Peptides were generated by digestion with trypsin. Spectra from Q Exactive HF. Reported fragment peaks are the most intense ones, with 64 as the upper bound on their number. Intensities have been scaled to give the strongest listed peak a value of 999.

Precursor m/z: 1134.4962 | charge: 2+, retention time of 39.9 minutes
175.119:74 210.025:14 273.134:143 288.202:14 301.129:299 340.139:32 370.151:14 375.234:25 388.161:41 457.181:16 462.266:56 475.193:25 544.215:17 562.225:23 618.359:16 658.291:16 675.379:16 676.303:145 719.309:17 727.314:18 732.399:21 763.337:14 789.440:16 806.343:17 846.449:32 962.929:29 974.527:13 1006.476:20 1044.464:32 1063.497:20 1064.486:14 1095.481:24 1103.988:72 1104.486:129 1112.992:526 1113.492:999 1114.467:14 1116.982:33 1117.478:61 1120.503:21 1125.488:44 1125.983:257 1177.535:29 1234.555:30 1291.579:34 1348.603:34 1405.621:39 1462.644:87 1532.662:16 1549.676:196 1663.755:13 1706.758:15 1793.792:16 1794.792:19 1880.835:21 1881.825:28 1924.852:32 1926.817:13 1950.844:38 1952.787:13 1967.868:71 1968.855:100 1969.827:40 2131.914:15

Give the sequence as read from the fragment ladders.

In neutral form, the 2+ precursor at m/z 1134.4962 has a mass of 2266.978 Da.

y ladder, read from the C-terminal end, beginning with water plus a proton (19.018):
y1 175.119: +156.101 = R
y2 288.202: +113.083 = L/I
y3 375.234: +87.032 = S
y4 462.266: +87.032 = S
y ion 618.359: +156.093 = a mass that would fit R, or G + V
y ion 675.379: +57.020 = G
y ion 732.399: +57.020 = G
y ion 846.449: +114.050 = perhaps N, or G + G
y ion 1006.476: +160.027 = C(+57.02)
y ion 1063.497: +57.021 = G
y ion 1177.535: +114.038 = perhaps N, or G + G
y ion 1234.555: +57.020 = G
y ion 1291.579: +57.024 = G
y ion 1348.603: +57.024 = G
y ion 1405.621: +57.018 = G
y ion 1462.644: +57.023 = G
y ion 1549.676: +87.032 = S
y ion 1706.758: +157.082 = R(+0.98)
y ion 1793.792: +87.034 = S
y ion 1880.835: +87.043 = S
y ion 1967.868: +87.033 = S
Subtract the last y ion from the whole peptide (MH+): 300.12 = a mass that would fit H + Y, or N + W

b series, read from the N-terminus, beginning at a proton (1.007):
b2 301.129: +300.122 = a mass that would fit H + Y, or N + W
b3 388.161: +87.032 = S
b4 475.193: +87.032 = S
b5 562.225: +87.032 = S
b6 719.309: +157.084 = R(+0.98)
b7 806.343: +87.034 = S

Partial sequence: {300.122}SSSR(cit)SGGGGG{114.038}GC(cam){114.050}GG{156.093}SSLR. Mass does not tell L from I, so L stands for either.

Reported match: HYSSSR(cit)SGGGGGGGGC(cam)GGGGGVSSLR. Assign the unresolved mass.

300.122 Da is HY, whose residues add up to 300.122.
114.038 Da is GG, whose residues add up to 114.043.
114.050 Da is GG, whose residues add up to 114.043.
156.093 Da is GV, whose residues add up to 156.090.
Total: 2266.973 Da calculated, 2266.978 Da from the precursor.

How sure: 90%
Matched peaks: 175.119: y1, 273.134: a2, 288.202: y2, 301.129: b2, 370.151: b3-18, 375.234: y3, 388.161: b3, 457.181: b4-18, 462.266: y4, 475.193: b4, 544.215: b5-18, 562.225: b5, 618.359: y6, 675.379: y7, 719.309: b6, 732.399: y8, 806.343: b7, 846.449: y10, 1006.476: y11, 1063.497: y12, 1125.488: prec-18(2+), 1125.983: prec-17(2+), 1177.535: y14, 1234.555: y15, 1291.579: y16, 1348.603: y17, 1405.621: y18, 1462.644: y19, 1532.662: y20-17, 1549.676: y20, 1706.758: y21, 1793.792: y22, 1794.792: y22 13C, 1880.835: y23, 1881.825: y23 13C, 1950.844: y24-17, 1967.868: y24, 1968.855: y24 13C